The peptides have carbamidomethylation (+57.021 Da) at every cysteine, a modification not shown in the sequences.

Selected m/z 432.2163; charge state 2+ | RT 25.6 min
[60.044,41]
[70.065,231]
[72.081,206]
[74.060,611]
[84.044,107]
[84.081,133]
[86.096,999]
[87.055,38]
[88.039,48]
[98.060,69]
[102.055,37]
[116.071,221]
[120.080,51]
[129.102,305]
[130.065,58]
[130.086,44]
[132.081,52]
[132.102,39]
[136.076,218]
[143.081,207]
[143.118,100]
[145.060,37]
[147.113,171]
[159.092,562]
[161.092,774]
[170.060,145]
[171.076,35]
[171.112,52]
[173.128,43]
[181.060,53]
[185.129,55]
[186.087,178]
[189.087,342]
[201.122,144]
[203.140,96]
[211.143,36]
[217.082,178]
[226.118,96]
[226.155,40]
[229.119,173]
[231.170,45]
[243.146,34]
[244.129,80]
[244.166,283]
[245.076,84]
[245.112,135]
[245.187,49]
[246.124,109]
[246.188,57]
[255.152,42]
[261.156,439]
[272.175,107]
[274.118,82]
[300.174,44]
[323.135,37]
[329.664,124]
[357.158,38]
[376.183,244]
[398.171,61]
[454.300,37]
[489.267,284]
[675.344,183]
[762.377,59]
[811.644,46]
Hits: {"TSWLDNK": "high, 99%"}
Calculated mass: 862.4185 Da
Explained intensity: 63%
Backbone bonds with an ion: 6 of 6
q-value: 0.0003
Assigned peaks:
- imm(S), 60.044
- a1+, 74.060
- imm(K-NH3), 84.081
- imm(L/I), 86.096
- imm(N), 87.055
- imm(D), 88.039
- y1-H2O+, 129.102
- y1-NH3+, 130.086
- y1+, 147.113
- imm(W), 159.092
- a2+, 161.092
- b2-H2O+, 171.076
- b2+, 189.087
- internal-LD-CO, 201.122
- internal-LD, 229.119
- y2-H2O+, 243.146
- y2-NH3+, 244.129
- internal-SW-CO, 246.124
- y2+, 261.156
- internal-SW, 274.118
- y5-NH3++, 329.664
- b3-H2O+, 357.158
- y3+, 376.183
- y4+, 489.267
- y5+, 675.344
- y6+, 762.377

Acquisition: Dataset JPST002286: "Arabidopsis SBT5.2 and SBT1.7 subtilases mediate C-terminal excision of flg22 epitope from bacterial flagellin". The sample: organism: Arabidopsis thaliana; strain: Columbia; material: leaf apoplastic fluid; genotype: wild type; extract: Lys-C/trypsin digest. Digestion protease: trypsin. Precursors were fragmented using HCD; instrument: Q Exactive.